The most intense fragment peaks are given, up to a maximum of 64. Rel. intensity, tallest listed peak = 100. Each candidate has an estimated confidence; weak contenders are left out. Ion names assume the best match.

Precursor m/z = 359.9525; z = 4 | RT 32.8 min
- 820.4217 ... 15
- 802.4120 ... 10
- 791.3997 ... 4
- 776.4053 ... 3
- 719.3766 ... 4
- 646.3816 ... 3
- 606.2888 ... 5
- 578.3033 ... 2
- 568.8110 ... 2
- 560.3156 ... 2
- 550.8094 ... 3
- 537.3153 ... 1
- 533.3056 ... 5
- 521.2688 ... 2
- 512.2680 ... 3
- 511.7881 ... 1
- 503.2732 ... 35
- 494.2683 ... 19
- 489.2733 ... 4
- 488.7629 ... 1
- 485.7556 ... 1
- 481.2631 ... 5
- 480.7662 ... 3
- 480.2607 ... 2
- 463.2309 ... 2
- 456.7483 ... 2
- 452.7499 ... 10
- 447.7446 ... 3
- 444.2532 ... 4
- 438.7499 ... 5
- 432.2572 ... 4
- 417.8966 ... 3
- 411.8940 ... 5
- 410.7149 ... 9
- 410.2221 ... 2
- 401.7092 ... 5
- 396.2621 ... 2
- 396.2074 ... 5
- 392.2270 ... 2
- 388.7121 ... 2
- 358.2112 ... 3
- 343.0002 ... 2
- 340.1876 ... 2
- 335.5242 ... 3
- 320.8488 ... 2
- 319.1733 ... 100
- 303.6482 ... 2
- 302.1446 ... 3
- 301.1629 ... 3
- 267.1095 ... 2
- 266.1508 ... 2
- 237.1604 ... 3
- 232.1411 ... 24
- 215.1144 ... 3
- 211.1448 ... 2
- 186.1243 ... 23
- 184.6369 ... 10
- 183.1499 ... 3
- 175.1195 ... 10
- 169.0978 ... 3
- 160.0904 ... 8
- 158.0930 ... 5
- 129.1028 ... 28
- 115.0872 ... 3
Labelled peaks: 158.0930 y1-NH3 | 160.0904 y3++ | 169.0978 b2-NH3 | 175.1195 y1 | 183.1499 internal-PL-CO | 186.1243 b2 | 211.1448 internal-PL | 215.1144 y2-NH3 | 232.1411 y2 | 266.1508 b3-NH3 | 267.1095 internal-EH | 301.1629 y3-H2O | 302.1446 y3-NH3 | 319.1733 y3 | 340.1876 internal-PLE | 392.2270 y7++ | 396.2074 b7++ | 396.2621 b4 | 417.8966 y11+++ | 432.2572 y4 | 447.7446 y8-H2O++ | 452.7499 b8++ | 456.7483 y8++ | 494.2683 b9-H2O++ | 503.2732 b9++ | 512.2680 y9-H2O++ | 521.2688 y9++ | 533.3056 y5 | 550.8094 b10-H2O++ | 568.8110 y10-H2O++ | 606.2888 internal-PLEEH | 719.3766 internal-PLEEHL | 791.3997 b7
Top candidate: GKPLEEHLTISGR, 98%
Molecular formula: C62H105N19O20 | Error: +1.8 ppm | From protein: Rho GTPase-activating protein 44 (ARHGAP44, Q17R89) | Neutral mass: 1435.781 Da | Order not fixed by the main ion series: G1-K2, P3-L4

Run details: organism=Homo sapiens. Precursors were fragmented using HCD.